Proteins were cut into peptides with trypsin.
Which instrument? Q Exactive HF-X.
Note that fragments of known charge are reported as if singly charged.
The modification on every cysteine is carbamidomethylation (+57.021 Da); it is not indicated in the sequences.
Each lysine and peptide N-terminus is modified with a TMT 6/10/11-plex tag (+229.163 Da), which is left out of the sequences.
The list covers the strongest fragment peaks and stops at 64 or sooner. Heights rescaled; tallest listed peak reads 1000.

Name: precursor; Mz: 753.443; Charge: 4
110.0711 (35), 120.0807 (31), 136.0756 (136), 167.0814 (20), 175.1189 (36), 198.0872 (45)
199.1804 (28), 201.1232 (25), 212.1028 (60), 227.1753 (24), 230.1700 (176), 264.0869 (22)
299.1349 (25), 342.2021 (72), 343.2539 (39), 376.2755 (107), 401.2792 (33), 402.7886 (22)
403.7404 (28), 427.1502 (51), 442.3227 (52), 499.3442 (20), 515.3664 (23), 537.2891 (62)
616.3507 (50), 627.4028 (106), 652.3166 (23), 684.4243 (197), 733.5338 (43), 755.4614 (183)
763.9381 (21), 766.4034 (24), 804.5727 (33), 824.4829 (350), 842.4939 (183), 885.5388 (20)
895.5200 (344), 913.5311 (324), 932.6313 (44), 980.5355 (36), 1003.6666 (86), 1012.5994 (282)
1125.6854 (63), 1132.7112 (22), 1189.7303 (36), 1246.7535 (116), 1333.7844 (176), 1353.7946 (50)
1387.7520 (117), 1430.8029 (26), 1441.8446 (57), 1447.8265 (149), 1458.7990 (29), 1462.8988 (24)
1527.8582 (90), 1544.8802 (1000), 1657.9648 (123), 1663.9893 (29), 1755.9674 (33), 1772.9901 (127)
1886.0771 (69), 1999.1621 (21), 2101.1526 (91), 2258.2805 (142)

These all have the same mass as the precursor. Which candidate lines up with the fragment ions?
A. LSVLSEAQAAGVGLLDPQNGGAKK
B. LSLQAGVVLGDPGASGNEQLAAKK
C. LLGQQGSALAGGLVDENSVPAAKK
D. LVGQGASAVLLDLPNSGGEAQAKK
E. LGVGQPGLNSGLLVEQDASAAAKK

Result: D, LVGQGASAVLLDLPNSGGEAQAKK.

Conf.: 99%
Labelled peaks: 1544.88 [y11], 824.48 [b7-H2O], 895.52 [b8-H2O], 913.53 [b8], 1012.60 [b9], 684.42 [b5], 755.46 [b6], 842.49 [b7], 230.17 [intact tag], 1333.78 [y9], 1447.83 [y10], 1772.99 [y13], 1657.96 [y12], 1246.75 [y8], 376.28 [y1], 627.40 [b4], 1527.86 [y11-NH3], 1003.67 [y5], 342.20 [int(LLD)], 1886.08 [y14], 1125.69 [b10], 212.10 [int(PN)], 442.32 [b2], 1353.79 [b12], 932.63 [y4], 733.53 [y2], 343.25 [b1], 1189.73 [y7], 804.57 [y3], 1755.97 [y13-NH3], 199.18 [int(LL-CO)], 1430.80 [y10-NH3], 299.13 [int(PNS)], 227.18 [int(LL)], 1132.71 [y6], 402.79 [y3++], 1999.16 [y15], 763.94 [y11-H2O++], 885.54 [a8], 499.34 [b3]